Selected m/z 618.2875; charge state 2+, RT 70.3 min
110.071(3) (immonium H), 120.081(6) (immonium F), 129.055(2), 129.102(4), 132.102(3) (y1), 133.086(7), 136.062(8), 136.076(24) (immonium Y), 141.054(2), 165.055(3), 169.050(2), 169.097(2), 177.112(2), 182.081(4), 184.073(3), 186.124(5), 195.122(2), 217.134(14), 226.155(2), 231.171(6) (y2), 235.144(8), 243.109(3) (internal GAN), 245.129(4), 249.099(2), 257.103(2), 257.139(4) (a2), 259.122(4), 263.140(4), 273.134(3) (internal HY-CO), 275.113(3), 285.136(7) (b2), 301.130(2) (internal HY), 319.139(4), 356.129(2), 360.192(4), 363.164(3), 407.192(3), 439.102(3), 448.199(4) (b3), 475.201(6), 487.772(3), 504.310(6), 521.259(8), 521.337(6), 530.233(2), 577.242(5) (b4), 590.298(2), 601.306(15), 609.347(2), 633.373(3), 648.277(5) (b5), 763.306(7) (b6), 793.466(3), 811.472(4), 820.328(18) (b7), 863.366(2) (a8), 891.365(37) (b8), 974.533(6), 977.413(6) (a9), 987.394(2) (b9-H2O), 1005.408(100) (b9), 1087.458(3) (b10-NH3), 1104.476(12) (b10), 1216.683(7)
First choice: FHYEADGANVL (confident)
Modified residues: none
Calculated mass: 1234.5619 Da
Matched intensity: 59%
Backbone bonds with an ion: 9 of 10
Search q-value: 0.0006
Source protein: Integrin beta-4 (ITGB4, P16144)
Position in protein: 267-277
Taxon: Homo sapiens
Residues whose order the peaks leave open: F1-H2

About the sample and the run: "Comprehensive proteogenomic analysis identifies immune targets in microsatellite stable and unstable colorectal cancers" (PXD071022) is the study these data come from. The sample under study is from Homo sapiens. Conditions of this sample: material: primary tumor tissue (colon); clinical group: colorectal adenocarcinoma; extract: HLA class I peptides (W6/32 immunoprecipitation). These are peptides measured without any protease digest. The peptides were measured on Orbitrap Ascend.